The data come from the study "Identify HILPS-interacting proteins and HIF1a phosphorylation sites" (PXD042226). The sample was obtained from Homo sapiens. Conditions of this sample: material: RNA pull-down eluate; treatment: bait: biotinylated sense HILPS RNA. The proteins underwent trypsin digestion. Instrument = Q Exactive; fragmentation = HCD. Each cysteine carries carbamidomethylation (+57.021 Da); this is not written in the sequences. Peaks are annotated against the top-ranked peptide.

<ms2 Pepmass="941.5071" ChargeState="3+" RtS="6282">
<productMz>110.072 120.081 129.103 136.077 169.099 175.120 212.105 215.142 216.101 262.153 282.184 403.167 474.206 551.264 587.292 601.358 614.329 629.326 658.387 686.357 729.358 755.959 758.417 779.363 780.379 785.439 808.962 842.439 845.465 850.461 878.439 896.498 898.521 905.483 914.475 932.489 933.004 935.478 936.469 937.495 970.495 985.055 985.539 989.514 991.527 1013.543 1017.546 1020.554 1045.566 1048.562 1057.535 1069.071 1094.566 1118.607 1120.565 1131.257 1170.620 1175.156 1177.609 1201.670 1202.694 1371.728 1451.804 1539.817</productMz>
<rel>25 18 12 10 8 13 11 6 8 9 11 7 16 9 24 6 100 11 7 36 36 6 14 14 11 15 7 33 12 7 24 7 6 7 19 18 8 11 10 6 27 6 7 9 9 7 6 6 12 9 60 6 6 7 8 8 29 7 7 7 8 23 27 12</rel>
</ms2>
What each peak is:
y1	175.120
y5	614.329
y6	729.358
y7	842.439
y8	970.495
y9	1057.535
y10	1170.620
y13	1451.804
y16++	905.483
y19++	1069.071
y20++	1118.607
y21++	1175.156
b4	403.167
b5	474.206
b6	587.292
b7	686.357
b8	785.439
b9	914.475
b10	1013.543
b13	1371.728
b15	1539.817
y16-H2O++	896.498
y22-H2O++	1201.670
a10	985.539
internal PA	169.099
internal SQ	216.101
internal PAI	282.184
Likeliest peptide: AAMEALVVEVTKQ[Deamidated]PAIISQLDPVNER
Confidence: 95%
Runners-up: none close
Modified residues: deamidation on Q13; Calculated monoisotopic mass: 2821.4895 Da; Mass error: +3.5 ppm; Intensity explained: 60%; Backbone bonds with an ion: 16 of 25; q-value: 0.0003; Species: Homo sapiens; Observed mass: 2821.499 Da; Residues whose order the peaks leave open: A1-E4, T11-Q13, P14-A15, P22-E25